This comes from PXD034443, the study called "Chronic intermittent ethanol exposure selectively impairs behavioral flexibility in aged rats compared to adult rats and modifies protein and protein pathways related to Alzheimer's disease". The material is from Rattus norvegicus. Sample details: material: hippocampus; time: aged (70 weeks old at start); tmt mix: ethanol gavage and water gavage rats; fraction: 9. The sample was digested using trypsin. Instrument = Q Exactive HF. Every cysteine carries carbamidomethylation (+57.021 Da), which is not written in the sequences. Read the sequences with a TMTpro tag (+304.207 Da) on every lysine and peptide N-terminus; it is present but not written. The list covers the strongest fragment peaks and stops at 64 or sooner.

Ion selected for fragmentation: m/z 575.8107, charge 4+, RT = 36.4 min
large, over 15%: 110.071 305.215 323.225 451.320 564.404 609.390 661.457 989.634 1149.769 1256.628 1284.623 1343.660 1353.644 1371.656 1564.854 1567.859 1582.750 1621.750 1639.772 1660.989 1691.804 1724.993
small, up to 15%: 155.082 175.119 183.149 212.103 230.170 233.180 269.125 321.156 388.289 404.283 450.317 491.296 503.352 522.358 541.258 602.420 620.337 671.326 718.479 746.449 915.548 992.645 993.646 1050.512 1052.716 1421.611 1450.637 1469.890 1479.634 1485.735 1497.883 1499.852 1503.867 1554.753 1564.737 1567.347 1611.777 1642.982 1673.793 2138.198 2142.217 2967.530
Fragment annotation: 451.320 [y1], 564.404 [y2], 661.457 [y3], 718.479 [y4], 491.296 [b1], 620.337 [b2], 1050.512 [b5], 1284.623 [b7], 1371.656 [b8], 1582.750 [b10], 1639.772 [b11], 1353.644 [b8-H2O], 1564.737 [b10-H2O], 1621.750 [b11-H2O], 1256.628 [a7], 1343.660 [a8], 1554.753 [a10], 1611.777 [a11], 155.082 [internal-GP], 212.103 [internal-PN], 269.125 [internal-PNG], 110.071 [Imm-H], 305.215 [intact tag]
Possible sequences:
#1 WECNRPHSPNGPLK - 0.99
Theoretical neutral mass: 2299.2141 Da
Precursor mass error: -0.2 ppm
Share of listed intensity explained: 55%
Cleavages seen: 9 of 13
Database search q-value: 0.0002
Order not shown by the fragments: C3-R5, P6-H7, P9-N10